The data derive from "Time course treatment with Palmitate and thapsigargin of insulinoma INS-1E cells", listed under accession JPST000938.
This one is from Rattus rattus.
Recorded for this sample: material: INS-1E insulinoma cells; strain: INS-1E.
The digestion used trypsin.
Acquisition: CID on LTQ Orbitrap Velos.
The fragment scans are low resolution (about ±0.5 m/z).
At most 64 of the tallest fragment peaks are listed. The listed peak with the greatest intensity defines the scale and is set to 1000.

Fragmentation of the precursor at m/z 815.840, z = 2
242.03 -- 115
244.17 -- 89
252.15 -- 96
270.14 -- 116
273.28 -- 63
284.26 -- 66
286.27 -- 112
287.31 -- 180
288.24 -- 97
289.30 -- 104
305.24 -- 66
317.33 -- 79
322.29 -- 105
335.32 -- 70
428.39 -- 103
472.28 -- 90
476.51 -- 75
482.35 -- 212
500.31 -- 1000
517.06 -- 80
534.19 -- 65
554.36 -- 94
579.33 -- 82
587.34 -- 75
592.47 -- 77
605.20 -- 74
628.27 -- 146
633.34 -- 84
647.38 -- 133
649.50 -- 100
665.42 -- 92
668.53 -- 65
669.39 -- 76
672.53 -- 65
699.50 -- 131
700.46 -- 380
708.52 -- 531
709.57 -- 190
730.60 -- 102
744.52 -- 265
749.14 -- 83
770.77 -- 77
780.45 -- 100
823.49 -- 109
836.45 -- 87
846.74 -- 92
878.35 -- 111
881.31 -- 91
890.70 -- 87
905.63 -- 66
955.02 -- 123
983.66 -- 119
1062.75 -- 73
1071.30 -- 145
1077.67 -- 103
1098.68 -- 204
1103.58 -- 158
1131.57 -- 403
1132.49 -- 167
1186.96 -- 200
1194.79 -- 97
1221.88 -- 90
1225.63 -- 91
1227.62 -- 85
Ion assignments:
b3-H2O 270.14
y2-H2O 286.27
y2-NH3 287.31
b5-H2O 428.39
y4-H2O 482.35
y4 500.31
y12(2+) 672.53
y6 708.52
y6 13C 709.57
y7 823.49
y8 983.66
y9 1098.68
b11 1131.57
b11 13C 1132.49
Peptide: [Acetyl]-ASSSASDC[Carbamidomethyl]DAHPVER
Confidence: 0.90
Other candidates: none close
Modifications: acetylation on the N-terminus and carbamidomethylation on C8
Calculated mass: 1629.6689 Da
Precursor neutral mass: 1629.665 Da
Stretches of unproven order: A1-S3, S4-S6, A10-H11, P12-R15